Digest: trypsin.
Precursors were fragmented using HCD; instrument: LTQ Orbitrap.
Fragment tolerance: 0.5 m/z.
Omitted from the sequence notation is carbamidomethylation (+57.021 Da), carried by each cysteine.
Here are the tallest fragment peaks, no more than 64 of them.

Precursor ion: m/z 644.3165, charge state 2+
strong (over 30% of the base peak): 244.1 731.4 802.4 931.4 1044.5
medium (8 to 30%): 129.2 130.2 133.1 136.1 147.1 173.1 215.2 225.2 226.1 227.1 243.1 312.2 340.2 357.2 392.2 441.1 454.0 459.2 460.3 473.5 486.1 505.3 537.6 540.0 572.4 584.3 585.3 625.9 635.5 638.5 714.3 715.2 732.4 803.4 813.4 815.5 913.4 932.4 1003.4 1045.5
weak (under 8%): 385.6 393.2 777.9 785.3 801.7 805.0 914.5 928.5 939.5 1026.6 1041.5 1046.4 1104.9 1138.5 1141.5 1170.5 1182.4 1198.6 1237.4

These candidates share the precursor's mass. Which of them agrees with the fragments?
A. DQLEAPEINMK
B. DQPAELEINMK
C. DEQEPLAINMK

Answer: A
b and y ions that find a matching peak: 11 for A, 6 for B and 5 for C.

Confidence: 0.99
Identified fragments:
129.2	y1-H2O
147.1	y1
226.1	b2-H2O
227.1	b2-NH3
244.1	b2
340.2	b3-NH3
357.2	b3
392.2	y3
486.1	b4
505.3	y4
635.5	precursor-H2O 2+
714.3	y6-NH3
731.4	y6
732.4	y6 M+1
785.3	y7-NH3
802.4	y7
803.4	y7 M+1
931.4	y8
932.4	y8 M+1
1026.6	y9-H2O
1044.5	y9
1045.5	y9 M+1
1141.5	b10